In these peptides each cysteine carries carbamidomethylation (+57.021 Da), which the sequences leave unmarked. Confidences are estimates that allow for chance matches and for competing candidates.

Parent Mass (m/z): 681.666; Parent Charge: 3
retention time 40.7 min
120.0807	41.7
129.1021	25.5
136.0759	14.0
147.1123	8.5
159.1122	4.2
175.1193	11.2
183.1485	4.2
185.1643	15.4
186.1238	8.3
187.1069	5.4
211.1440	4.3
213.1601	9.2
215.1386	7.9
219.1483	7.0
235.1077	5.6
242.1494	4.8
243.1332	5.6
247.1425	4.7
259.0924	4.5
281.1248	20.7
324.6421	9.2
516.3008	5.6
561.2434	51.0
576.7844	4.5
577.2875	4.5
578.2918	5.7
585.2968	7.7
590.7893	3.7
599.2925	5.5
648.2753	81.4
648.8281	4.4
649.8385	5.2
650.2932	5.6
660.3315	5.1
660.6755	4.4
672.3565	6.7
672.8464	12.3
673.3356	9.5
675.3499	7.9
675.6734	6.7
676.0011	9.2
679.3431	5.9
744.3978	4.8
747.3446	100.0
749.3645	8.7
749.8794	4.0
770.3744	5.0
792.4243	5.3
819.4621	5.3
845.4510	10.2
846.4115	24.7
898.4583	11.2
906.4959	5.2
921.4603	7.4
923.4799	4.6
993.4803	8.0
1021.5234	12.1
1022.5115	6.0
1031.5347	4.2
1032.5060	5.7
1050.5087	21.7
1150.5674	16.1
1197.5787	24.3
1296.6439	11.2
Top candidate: GKTYQTLEEFVVSPCER, firm, 99%
Mods: only the fixed ones; Neutral mass: 2041.976 Da
Marked peaks:
  175.12 y1
  561.24 y4
  281.12 y4 2+
  648.28 y5
  324.64 y5 2+
  747.34 y6
  846.41 y7
  993.48 y8
  186.12 b2
  578.29 b5
  679.34 b6
  792.42 b7
  921.46 b8
  1050.51 b9
  1197.58 b10
  599.29 b10 2+
  1296.64 b11
  648.83 b11 2+
  1032.51 b9-H2O
  1022.51 a9
  159.11 internal-VS-CO
  187.11 internal-VS
  215.14 internal-TL
  219.15 internal-FV-CO
  243.13 internal-LE
  247.14 internal-FV
  259.09 internal-EE
  120.08 imm F
  136.08 imm Y

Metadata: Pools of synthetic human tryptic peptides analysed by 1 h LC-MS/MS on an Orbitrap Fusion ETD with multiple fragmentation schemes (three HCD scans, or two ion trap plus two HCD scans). Sample details: run type: standard. Fragmentation method: HCD. No biological sample was used; the peptides were synthesised.